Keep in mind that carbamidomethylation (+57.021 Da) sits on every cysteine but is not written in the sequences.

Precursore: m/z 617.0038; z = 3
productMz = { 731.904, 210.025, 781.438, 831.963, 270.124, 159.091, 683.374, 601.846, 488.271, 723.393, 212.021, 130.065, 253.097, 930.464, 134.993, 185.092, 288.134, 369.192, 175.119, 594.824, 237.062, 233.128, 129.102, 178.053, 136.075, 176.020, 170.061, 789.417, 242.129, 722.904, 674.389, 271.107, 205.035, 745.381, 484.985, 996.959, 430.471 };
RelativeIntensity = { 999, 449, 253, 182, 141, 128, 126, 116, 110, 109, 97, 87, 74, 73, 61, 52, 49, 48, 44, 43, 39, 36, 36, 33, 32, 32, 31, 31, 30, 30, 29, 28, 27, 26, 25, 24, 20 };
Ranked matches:
* WTVPYTALKDRETLR (99%)
Modified residues: none
Monoisotopic mass: 1847.9894 Da
Precursor mass error: +0.1 ppm
Intensity explained: 65%
Backbone bonds with an ion: 8 of 14
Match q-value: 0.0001
Order not shown by the fragments: T6-K9, R11-L14
Fragment matches: y1 175.119, y5 674.389, y6 789.417, y10++ 601.846, y11++ 683.374, y12++ 731.904, y12+++ 488.271, y13++ 781.438, y14++ 831.963, b2 288.134, y12-H2O++ 722.904, y12-NH3++ 723.393, b2-H2O 270.124, b3-H2O 369.192, imm Y 136.075, imm W 159.091

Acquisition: Organisms in this study: Leishmania tarentolae and Trypanosoma cruzi cruzi. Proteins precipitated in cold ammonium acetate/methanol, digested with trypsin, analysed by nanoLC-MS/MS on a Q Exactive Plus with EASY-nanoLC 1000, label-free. The protease used was trypsin.